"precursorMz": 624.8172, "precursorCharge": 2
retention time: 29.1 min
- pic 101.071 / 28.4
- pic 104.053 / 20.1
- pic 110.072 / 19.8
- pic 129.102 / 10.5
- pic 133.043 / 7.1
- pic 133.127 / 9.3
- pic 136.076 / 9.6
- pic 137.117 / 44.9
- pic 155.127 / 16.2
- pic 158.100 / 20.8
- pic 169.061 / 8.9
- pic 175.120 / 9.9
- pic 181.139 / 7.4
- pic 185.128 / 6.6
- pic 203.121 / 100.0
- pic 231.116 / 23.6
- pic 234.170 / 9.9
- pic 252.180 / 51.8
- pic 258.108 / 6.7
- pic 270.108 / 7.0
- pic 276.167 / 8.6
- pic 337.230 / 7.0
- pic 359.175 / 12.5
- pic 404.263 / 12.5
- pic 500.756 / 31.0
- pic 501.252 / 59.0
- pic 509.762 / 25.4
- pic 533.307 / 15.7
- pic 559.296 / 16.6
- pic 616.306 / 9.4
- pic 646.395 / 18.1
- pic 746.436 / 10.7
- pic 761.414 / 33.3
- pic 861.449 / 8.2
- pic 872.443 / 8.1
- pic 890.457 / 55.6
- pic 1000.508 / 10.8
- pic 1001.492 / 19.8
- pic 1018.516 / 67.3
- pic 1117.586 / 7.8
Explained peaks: immonium Q at 101.07, immonium M at 104.05, y1 at 175.12, a2 at 203.12, b2 at 231.12, QE internal at 258.11, y2 at 276.17, b3 at 359.18, y3 at 404.26, y8-H2O++ at 500.76, y8-NH3++ at 501.25, y8++ at 509.76, y4 at 533.31, y9++ at 559.30, p-NH3++ at 616.31, y5 at 646.40, y6 at 761.41, y7-H2O at 872.44, y7 at 890.46, y8-H2O at 1000.51, y8-NH3 at 1001.49, y8 at 1018.52, y9 at 1117.59
Putative peptide: MVQEDLEKTR
Posterior probability: 99%
Formula: C51H89N15O19S
Calculated monoisotopic mass: 1247.6180 Da
Mass error: +1.5 ppm
Bond coverage: 9 of 9
Source protein: Moesin (MSN, P26038)
Protein positions: 451-460
Protein's organism: Homo sapiens
Order taken from the database: none

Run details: The specimen is from Homo sapiens. The sample: extract: whole proteome; method: triplex SILAC (light/medium/heavy), basic reversed-phase fractionation, Q Exactive; silac mix: light DMSO, medium lenalidomide 1 uM, heavy lenalidomide 10 uM; fraction: 08. Fragmentation by HCD.